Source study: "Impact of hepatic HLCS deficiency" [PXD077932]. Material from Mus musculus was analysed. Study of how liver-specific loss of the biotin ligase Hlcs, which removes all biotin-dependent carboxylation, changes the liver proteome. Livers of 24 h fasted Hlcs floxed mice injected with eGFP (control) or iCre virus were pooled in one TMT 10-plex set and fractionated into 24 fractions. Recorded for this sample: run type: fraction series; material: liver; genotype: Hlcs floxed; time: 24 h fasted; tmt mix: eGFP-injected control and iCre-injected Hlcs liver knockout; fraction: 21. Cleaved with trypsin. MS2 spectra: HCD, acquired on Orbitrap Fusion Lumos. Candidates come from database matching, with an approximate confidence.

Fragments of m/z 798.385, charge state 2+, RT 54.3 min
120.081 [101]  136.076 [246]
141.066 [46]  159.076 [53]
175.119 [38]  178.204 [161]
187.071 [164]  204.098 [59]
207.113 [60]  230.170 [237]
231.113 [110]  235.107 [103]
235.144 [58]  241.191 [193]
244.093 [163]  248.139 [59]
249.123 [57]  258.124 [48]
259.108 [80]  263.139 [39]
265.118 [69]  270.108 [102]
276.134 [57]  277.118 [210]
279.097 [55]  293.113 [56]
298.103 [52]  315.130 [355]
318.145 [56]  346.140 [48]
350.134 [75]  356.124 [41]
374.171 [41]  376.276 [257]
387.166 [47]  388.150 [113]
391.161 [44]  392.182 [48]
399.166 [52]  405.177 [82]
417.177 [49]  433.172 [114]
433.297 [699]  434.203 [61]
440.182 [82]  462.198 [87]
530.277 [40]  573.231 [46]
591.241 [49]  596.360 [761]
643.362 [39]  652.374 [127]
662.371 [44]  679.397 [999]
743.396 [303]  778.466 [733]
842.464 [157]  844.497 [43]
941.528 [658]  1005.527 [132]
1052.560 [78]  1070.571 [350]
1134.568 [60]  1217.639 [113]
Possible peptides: {"ADQFEYVM(+15.99)YGK(+229.16)": 0.99}
PTMs: oxidation on M8 and a TMT 6/10/11-plex tag on K11
Formula: C70[13C]4H107N14[15N]O22S
Source protein: DNA-directed RNA polymerases I, II, and III subunit RPABC3 (Polr2h, Q923G2)
Species: Mus musculus
Precursor neutral mass: 1594.755 Da
Residues the ladder does not order: A1-D2
What each peak is:
m/z 120.081: F immonium
m/z 136.076: Y immonium
m/z 159.076: a2
m/z 187.071: b2
m/z 230.170: whole tag
m/z 298.103: b3-17
m/z 315.130: b3
m/z 374.171: internal-EYV-18
m/z 376.276: y1
m/z 387.166: internal-QFE-18
m/z 391.161: internal-DQF
m/z 392.182: internal-EYV
m/z 405.177: internal-QFE
m/z 433.297: y2
m/z 434.203: a4
m/z 440.182: internal-FEY
m/z 462.198: b4
m/z 573.231: b5-18
m/z 591.241: b5
m/z 596.360: y3
m/z 679.397: y4-64
m/z 743.396: y4
m/z 778.466: y5-64
m/z 842.464: y5
m/z 941.528: y6-64
m/z 1005.527: y6
m/z 1070.571: y7-64
m/z 1134.568: y7
m/z 1217.639: y8-64